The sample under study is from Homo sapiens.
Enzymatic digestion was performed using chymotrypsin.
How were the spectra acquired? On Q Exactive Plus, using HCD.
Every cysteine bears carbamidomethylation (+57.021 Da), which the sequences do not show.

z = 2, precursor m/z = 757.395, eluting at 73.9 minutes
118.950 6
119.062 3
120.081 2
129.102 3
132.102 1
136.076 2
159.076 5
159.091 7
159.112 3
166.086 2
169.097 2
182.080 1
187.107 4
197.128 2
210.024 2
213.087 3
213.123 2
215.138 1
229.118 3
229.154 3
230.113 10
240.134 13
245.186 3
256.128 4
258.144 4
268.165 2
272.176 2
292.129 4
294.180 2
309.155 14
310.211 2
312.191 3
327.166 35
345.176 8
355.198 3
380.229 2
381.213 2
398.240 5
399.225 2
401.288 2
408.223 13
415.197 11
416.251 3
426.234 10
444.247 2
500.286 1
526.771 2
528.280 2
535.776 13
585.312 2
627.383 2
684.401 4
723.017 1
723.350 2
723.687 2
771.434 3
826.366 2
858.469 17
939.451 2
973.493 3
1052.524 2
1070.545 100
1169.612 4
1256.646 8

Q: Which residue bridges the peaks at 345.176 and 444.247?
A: Observed 99.071, residue mass 99.068, matched to valine (V).

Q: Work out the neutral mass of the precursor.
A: With 1.00728 as the proton mass, (m/z − 1.00728) × 2 = 1512.775 Da.

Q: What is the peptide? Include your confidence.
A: ASVSVPDSSGPERIL
ID confidence: 99%

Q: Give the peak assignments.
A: 132.102 [y1+], 245.186 [y2+], 401.288 [y3+], 627.383 [y5+], 684.401 [y6+], 771.434 [y7+], 858.469 [y8+], 973.493 [y9+], 1070.545 [y10+], 535.776 [y10++], 1169.612 [y11+], 585.312 [y11++], 1256.646 [y12+], 159.076 [b2+], 258.144 [b3+], 345.176 [b4+], 444.247 [b5+], 526.771 [y10-H2O++], 240.134 [b3-H2O+], 327.166 [b4-H2O+], 426.234 [b5-H2O+], 416.251 [a5+], 159.112 [int SV-CO], 169.097 [int SV-H2O], 187.107 [int SV], 197.128 [int VP], 213.087 [int PD]

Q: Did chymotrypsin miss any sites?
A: Zero.

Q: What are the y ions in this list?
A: y1, y2, y3, y5, y6, y7, y8, y9, y10, y11 and y12.

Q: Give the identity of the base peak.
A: m/z 1070.545 is identified as y10+, representing the last 10 residues (PDSSGPERIL), charge 1+.

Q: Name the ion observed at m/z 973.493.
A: m/z 973.493: y9+, the last 9 residues (DSSGPERIL), charge 1+.